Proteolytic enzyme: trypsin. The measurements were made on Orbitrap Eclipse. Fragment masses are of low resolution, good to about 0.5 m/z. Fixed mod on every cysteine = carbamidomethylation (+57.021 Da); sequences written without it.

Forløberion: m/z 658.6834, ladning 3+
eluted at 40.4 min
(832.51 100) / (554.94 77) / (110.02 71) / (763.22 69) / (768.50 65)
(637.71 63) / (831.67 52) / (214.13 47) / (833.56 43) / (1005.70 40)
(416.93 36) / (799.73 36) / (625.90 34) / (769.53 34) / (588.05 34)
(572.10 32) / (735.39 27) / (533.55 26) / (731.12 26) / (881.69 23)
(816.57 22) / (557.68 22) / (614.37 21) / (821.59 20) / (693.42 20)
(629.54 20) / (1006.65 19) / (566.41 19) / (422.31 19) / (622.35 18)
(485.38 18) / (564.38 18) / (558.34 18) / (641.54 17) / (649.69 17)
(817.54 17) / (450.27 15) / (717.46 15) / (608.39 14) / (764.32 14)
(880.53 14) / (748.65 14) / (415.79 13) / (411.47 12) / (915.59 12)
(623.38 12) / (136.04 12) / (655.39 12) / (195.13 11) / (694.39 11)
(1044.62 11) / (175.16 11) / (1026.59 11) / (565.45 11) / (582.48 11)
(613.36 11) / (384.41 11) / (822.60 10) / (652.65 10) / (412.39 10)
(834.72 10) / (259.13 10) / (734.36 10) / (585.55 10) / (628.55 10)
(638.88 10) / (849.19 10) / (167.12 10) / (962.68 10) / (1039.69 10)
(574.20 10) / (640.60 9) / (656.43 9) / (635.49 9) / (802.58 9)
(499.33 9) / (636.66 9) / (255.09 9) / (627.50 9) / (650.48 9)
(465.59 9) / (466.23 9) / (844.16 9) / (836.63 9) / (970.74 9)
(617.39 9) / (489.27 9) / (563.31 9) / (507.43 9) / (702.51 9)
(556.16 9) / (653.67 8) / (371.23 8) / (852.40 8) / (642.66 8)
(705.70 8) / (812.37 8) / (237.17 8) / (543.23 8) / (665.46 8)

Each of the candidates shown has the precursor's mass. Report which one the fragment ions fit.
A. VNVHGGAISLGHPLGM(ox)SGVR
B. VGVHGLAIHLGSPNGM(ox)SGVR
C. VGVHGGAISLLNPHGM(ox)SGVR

Option A, VNVHGGAISLGHPLGM(ox)SGVR.

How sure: near certain
Fragment annotation: y8 at 832.51 | y17^3 at 554.94 | immonium H at 110.02 | y16^2 at 763.22 | y17^2 at 831.67 | b2 at 214.13 | y8+i at 833.56 | b11 at 1005.70 | y8^2 at 416.93 | y19^3 at 625.90 | y18^3 at 588.05 | b12^2 at 572.10 | y7 at 735.39 | b11+i at 1006.65 | y6 at 622.35 | b6 at 564.38 | b4 at 450.27 | y1 at 175.16 | y10 at 1026.59 | y15^2 at 734.36 | b7 at 635.49 | b7-H2O at 617.39 | b5-H2O at 489.27 | b5 at 507.43 | b17-NH3^3 at 543.23